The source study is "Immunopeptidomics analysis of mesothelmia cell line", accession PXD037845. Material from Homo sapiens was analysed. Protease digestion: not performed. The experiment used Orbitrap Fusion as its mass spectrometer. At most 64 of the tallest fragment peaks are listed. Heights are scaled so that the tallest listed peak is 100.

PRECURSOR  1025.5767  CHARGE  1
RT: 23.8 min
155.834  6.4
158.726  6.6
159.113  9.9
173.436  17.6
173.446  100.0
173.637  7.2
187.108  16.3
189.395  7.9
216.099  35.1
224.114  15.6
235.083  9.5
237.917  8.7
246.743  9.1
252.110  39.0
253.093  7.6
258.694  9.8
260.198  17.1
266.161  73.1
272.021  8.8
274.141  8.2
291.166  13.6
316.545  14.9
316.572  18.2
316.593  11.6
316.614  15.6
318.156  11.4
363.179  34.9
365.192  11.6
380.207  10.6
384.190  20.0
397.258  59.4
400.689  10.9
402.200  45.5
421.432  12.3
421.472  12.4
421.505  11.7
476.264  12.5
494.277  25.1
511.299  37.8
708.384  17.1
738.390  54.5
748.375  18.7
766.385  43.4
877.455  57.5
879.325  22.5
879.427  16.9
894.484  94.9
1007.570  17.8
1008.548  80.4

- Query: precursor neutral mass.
  First m/z − 1.00728, then × 1: 1024.569 Da.

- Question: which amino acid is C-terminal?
  Leucine or isoleucine, i.e. L/I.

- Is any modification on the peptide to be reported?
  No, none.

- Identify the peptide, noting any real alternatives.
  SVSQINHKL (0.99)

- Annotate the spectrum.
  a2 (159.113), b2 (187.108), int. SQ (216.099), int. NH-28 (224.114), int. NH (252.110), y2 (260.198), int. HK (266.161), b3 (274.141), int. INH (365.192), int. NHK (380.207), b4-18 (384.190), y3 (397.258), b4 (402.200), y4-17 (494.277), y4 (511.299), a7 (738.390), b7-18 (748.375), b7 (766.385), b8-17 (877.455), b8 (894.484), parent-18 (1007.570), parent-17 (1008.548)

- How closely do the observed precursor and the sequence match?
  m/z calculated: 1025.5738. Resulting error: +2.8 ppm.

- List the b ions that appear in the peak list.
  b2, b3, b4, b7 and b8.

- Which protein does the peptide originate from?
  Golgi-associated PDZ and coiled-coil motif-containing protein (GOPC, Q9HD26), residues 86 to 94.